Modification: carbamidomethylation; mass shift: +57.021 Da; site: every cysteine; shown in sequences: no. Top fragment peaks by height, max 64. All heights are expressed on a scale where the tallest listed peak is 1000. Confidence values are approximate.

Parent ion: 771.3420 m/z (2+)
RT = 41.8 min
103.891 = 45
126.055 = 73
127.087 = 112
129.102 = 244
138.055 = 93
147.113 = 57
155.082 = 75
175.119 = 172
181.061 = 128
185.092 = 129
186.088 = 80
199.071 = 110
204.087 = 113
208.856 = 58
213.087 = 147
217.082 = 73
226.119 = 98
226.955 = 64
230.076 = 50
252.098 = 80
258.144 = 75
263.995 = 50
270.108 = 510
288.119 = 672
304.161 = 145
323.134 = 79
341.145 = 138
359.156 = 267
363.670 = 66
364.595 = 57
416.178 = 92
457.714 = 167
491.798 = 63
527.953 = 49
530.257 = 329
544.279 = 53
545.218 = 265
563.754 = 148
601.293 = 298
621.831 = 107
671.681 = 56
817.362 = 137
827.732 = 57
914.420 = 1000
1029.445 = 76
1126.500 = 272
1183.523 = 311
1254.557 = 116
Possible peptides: {"[Acetyl]-SSAAGPDPSEAPEER": "very high, 99%"}
PTMs: acetylation on the N-terminus | Chemical formula: C62H96N18O28 | Calculated mass: 1540.6641 Da | Matched intensity: 73% | Bond coverage: 11 of 14 | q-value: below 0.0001 | Protein's organism: Homo sapiens | Observed mass: 1540.669 Da | Residues the ladder does not order: S1-S2, S9-E10, P12-E13
Assigned peaks:
internal-GP-CO 127.09
internal-GP 155.08
y1 175.12
internal-PS 185.09
b2-H2O 199.07
internal-PD 213.09
b2 217.08
internal-AGP 226.12
b3-H2O 270.11
b3 288.12
y2 304.16
b4-H2O 341.15
b4 359.16
b5 416.18
y8^2+ 457.71
y4 530.26
y10^2+ 563.75
y5 601.29
y7 817.36
y8 914.42
y9 1029.45
y10 1126.50
y11 1183.52
y12 1254.56

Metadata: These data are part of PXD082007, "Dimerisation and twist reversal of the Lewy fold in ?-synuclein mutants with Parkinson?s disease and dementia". The material is from Homo sapiens. Conditions of this sample: material: brain; extract: sarkosyl-insoluble fraction; clinical group: Parkinson's disease; method: label-free LC-MS/MS, Q Exactive Plus. Protease: trypsin. Fragmentation by HCD.